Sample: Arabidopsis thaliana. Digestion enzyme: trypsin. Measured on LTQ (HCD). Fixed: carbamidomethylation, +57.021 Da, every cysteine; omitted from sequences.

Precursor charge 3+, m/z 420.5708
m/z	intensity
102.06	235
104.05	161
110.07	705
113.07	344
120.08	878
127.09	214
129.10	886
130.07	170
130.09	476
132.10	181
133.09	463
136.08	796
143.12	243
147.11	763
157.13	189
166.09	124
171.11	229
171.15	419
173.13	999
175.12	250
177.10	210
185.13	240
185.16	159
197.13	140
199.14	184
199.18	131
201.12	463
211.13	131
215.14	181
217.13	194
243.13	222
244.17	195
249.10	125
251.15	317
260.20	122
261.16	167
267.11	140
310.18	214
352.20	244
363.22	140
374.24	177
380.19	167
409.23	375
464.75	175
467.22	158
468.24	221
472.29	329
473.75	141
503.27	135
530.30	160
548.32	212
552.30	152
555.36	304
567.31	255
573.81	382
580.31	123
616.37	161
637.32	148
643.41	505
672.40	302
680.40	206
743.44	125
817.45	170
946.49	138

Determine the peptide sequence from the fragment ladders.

The precursor at m/z 420.5708, charge 3+, has a neutral mass of 1258.691 Da.

y series read C-terminus first; origin at water plus a proton (19.018):
y1 147.11: +128.09 = K
y2 310.18: +163.07 = Y
y4 468.24: +158.06 = perhaps A + S, or G + T (order unknown)
y5 567.31: +99.07 = V
y6 680.40: +113.09 = L/I
y7 817.45: +137.05 = H
y8 946.49: +129.04 = E
Step from the last y ion to MH+: 313.21 = a stretch that the mass alone does not identify

The b ions, taken from the N-terminus, build up from a proton (1.007):
b2 201.12: +200.11 = perhaps L/I + S, or T + V (order unknown)
b ion 580.31: +379.19 = a stretch that the mass alone does not identify

Given the precursor mass, the b ion at 201.12 and the y ion at 946.49 break bonds that are 113.10 apart: L/I

Result: [200.11]LEHLV[158.06]YK, incomplete where a mass is shown. L is written for L/I.

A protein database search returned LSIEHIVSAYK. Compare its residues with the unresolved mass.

200.11: LS, 200.116 by calculation
158.06: SA, 158.069 by calculation
Whole peptide: calculated 1258.692 Da, measured 1258.691.

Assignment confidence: secure
Identified fragments:
102.06	Imm-E
110.07	Imm-H
129.10	y1-18
130.09	y1-17
136.08	Imm-Y
147.11	y1
173.13	a2
201.12	b2
310.18	y2
380.19	internal-IEH
409.23	y7^2
464.75	y8-18^2
467.22	internal-SIEH
468.24	y4
473.75	y8^2
567.31	y5
573.81	y10^2
580.31	b5
680.40	y6
817.45	y7
946.49	y8